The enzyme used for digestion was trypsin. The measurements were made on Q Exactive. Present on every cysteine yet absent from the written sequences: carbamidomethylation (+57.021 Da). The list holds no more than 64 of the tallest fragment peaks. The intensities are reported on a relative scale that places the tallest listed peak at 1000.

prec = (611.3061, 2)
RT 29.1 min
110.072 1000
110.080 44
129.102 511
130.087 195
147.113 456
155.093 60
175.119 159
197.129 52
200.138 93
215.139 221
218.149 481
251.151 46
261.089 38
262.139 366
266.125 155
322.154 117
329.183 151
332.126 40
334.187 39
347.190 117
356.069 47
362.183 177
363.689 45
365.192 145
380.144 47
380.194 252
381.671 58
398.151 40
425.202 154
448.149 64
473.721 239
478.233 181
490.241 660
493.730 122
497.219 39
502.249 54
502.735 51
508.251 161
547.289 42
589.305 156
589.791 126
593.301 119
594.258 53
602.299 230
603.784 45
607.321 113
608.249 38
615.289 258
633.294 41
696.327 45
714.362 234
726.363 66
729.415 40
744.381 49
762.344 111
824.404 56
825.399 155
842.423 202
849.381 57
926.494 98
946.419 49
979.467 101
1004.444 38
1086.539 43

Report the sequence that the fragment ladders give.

Precursor neutral mass is 1220.598 Da (m/z 611.3061, charge state 2+).

y ladder, starting at 19.018 for water plus a proton, read from the C-terminus:
y1 147.113: +128.095 = K
y2 218.149: +71.036 = A
y3 347.190: +129.041 = E
y4 478.233: +131.043 = M
y5 615.289: +137.056 = H
y6 714.362: +99.073 = V
y7 842.423: +128.061 = Q
y8 979.467: +137.044 = H
Beyond the last y ion, up to the whole peptide (MH+): 242.14 = a gap (could be E + L/I, or K + N, in either order)

The b ladder begins at 1.007 (a proton) and is read from the N-terminus:
b? 380.194: +379.187 = a gap, left open
b? 508.251: +128.057 = Q
b? 607.321: +99.070 = V
b? 744.381: +137.060 = H

Result: <gap 242.14>HQVHMEAK, incomplete where a mass is shown.

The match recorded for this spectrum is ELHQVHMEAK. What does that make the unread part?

EL weighs 242.127, for the gap of 242.14.
Total: 1220.597 Da calculated, 1220.598 Da from the precursor.

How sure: almost certain
Ions assigned: 110.072 imm(H); 129.102 y1-18; 130.087 y1-17; 147.113 y1; 200.138 y2-18; 215.139 a2; 218.149 y2; 251.151 internal LH; 261.089 internal ME; 266.125 internal HQ; 329.183 y3-18; 332.126 internal MEA; 347.190 y3; 362.183 b3-18; 363.689 b6-18^2; 365.192 internal HQV; 380.194 b3; 398.151 internal HME; 478.233 y4; 490.241 y8^2; 493.730 b8-18^2; 497.219 internal VHME; 502.249 internal HQVH; 502.735 b8^2; 508.251 b4; 589.305 b5-18; 602.299 p-18^2; 607.321 b5; 615.289 y5; 714.362 y6; 726.363 b6-18; 744.381 b6; 824.404 y7-18; 825.399 y7-17; 842.423 y7; 979.467 y8; 1004.444 b8